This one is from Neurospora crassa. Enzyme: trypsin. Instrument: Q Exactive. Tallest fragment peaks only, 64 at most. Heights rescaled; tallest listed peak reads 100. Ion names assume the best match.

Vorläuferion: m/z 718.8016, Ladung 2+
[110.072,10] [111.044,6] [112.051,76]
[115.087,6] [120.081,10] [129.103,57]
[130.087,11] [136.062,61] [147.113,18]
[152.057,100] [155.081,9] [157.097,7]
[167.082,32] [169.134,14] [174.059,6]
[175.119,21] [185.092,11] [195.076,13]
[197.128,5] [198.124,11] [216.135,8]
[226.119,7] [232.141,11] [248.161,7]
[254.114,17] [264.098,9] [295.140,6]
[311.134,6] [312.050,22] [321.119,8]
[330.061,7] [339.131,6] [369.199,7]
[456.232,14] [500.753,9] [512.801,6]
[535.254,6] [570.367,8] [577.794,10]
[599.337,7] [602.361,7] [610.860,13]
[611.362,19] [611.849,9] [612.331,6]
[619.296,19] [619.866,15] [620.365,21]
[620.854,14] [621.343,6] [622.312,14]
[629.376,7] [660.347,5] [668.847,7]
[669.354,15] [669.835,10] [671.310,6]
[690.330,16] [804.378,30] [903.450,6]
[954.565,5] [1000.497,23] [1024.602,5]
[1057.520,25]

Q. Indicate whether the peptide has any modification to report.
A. Affirmative: phosphorylation on S2.

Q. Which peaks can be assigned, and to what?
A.
175.119 → y1
232.141 → y2
369.199 → y3
456.232 → y4
619.296 → y5
690.330 → y6
804.378 → y7
903.450 → y8
1000.497 → y9
500.753 → y9(2+)
1057.520 → y10
577.794 → y11(2+)
339.131 → b4-98
535.254 → b6-98
110.072 → imm(H)

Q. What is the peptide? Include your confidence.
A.
* DS(+79.97)PGPVNAYSHGR [secure]

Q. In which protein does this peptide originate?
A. ER to Golgi transporter (NCU05453, Q1K8R1), residues 80 to 92.

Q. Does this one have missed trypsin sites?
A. Zero missed sites.

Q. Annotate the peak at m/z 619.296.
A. At m/z 619.296: y5, corresponding to the last 5 residues (YSHGR), charge 1+.